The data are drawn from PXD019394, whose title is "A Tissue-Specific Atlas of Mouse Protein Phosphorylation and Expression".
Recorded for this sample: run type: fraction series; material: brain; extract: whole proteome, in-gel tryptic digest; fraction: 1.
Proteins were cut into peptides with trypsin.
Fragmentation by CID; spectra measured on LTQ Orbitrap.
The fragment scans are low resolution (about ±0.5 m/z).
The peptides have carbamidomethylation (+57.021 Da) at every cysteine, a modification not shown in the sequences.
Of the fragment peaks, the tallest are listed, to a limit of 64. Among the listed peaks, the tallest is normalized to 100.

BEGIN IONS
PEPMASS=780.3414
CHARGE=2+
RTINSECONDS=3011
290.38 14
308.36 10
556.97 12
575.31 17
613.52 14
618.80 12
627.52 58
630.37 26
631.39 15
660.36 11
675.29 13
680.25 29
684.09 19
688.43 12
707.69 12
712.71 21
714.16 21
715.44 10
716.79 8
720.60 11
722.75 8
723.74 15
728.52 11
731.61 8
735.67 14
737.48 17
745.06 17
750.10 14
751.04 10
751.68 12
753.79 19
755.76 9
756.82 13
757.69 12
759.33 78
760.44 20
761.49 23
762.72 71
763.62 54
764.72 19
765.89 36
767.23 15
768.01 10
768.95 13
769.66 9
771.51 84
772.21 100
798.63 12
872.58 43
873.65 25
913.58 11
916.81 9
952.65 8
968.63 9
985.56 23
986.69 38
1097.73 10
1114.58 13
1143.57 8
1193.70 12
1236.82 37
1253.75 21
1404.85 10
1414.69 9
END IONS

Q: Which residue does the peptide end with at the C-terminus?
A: Lysine [K].

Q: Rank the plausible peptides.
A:
#1 NSDEEILECWHK | near certain, 99%

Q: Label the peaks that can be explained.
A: [(575.31, "b5"), (630.37, "y4"), (660.36, "a6"), (688.43, "b6"), (759.33, "y5"), (760.44, "y5 isotope"), (771.51, "parent-H2O++"), (872.58, "y6"), (873.65, "y6 isotope"), (985.56, "y7"), (1114.58, "y8")]

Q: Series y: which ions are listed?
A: y4, y5, y6, y7 and y8.